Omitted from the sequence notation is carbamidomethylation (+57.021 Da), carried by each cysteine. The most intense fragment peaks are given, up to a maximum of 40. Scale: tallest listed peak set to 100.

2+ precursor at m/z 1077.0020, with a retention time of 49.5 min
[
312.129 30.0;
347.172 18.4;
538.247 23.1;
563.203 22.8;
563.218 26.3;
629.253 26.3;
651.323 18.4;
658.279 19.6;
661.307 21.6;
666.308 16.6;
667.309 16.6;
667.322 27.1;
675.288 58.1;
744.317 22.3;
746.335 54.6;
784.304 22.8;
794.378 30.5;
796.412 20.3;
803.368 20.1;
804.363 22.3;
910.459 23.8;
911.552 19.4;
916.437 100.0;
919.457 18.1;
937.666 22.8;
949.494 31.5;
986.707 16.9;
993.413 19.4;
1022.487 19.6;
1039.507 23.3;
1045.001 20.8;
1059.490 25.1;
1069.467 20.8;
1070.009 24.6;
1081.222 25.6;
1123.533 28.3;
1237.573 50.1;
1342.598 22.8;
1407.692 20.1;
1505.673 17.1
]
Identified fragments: y5+ (666.308) | y6+ +Q (794.378) | y8+ +DL (1022.487) | y9+ +T (1123.533) | y10+ +N (1237.573) | y12+ +GL (1407.692) | y14++ +IA (796.412) | y16++ +VE (910.459) | b7+ (746.335) | b8+ +G (803.368) | b9+ +L (916.437) | y11-NH3++ (667.322) | b13-NH3+ (1342.598)
Assignment: ADM[Oxidation]VEIAGLNTDLQQEYAR
Est. probability: 0.99
Molecular formula: C90H145N25O34S | Calculated monoisotopic mass: 2152.0106 Da | Precursor error: -9.8 ppm | Share of listed intensity explained: 41% | Bond coverage: 9 of 18 | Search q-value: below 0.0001 | Observed mass: 2151.989 Da

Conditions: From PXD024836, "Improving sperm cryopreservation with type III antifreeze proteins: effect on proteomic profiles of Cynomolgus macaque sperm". Sample conditions: organism: Macaca fascicularis; material: sperm. Proteins were cut into peptides with trypsin. Note that the instrument was timsTOF Pro.